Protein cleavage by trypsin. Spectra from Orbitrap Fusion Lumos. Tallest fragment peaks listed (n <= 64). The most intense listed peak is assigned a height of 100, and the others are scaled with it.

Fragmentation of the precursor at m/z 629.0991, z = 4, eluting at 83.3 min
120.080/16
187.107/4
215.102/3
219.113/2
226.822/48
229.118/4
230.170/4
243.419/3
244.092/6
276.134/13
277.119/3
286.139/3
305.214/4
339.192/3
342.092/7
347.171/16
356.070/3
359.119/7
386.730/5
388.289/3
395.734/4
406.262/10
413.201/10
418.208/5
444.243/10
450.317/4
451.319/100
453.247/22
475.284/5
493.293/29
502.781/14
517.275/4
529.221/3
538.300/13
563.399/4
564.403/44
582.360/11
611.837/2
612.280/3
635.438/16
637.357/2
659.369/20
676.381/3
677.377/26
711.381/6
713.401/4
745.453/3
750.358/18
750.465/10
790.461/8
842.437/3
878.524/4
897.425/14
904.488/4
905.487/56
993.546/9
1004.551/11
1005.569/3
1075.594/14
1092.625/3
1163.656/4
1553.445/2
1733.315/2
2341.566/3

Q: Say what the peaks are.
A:
imm. F 120.080
internal-DV-28 187.107
internal-DV 215.102
internal-AF 219.113
internal-ID 229.118
internal-DQ 244.092
internal-FQ 276.134
internal-DVA 286.139
tag ion 305.214
internal-AFQ 347.171
internal-DQD 359.119
b1 406.262
internal-PSID 413.201
internal-AFQA 418.208
y1 451.319
b2-18 475.284
b2 493.293
y7-17^2 538.300
y2 564.403
y3 635.438
y9-18^2 637.357
b4-18 659.369
b4 677.377
y10-17^2 711.381
y4 750.465
b5 790.461
y5 878.524
b6 905.487
y6 993.546
b7 1004.551
b8 1075.594
y7 1092.625
y8 1163.656

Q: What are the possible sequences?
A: {"(+304.21)-TSPSIDVAFQAVDQDALK(+304.21)": "almost certain"}
Likely co-fragmented peptide: (+304.21)-TNDDFFEMMK(+304.21) [z=3] - y2 582.360, y3 713.401, b4 750.358, y4 842.437, b5 897.425